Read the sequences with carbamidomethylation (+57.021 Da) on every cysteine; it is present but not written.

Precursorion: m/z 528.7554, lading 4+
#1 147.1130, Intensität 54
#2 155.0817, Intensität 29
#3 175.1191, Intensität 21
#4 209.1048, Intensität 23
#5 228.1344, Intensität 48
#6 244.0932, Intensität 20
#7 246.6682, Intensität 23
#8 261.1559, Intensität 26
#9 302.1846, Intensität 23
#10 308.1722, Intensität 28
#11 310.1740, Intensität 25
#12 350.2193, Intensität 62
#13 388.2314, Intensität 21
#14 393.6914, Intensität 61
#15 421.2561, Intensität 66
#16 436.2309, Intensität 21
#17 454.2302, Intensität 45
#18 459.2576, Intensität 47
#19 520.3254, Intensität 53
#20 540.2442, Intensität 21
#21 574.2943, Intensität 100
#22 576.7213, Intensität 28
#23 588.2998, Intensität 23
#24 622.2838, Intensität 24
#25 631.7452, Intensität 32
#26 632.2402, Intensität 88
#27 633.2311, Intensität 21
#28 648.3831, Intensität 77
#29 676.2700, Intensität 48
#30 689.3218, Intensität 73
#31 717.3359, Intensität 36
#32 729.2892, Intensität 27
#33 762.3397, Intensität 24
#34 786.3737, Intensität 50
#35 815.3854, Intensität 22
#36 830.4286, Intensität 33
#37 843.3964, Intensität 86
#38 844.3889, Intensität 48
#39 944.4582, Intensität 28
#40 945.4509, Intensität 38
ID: IVHAVQLAQGNHDCDGSYK
Estimated probability: 99%
Mods: only the fixed ones
Calculated mass: 2110.9854 Da
Mass error: +3.3 ppm
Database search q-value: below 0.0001
Neutral mass: 2110.992 Da
Assignments:
- 147.1130: y1
- 308.1722: internal-VHA
- 310.1740: y2
- 350.2193: b3
- 421.2561: b4
- 436.2309: internal-HAVQ
- 454.2302: y4
- 520.3254: b5
- 576.7213: y10++
- 631.7452: y11-H2O++
- 632.2402: y11-NH3++
- 648.3831: b6
- 676.2700: y12++
- 729.2892: y6

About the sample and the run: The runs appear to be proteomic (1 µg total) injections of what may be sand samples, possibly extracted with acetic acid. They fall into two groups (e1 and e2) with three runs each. Enzymatic digestion was performed using trypsin. Fragment ions were generated by HCD.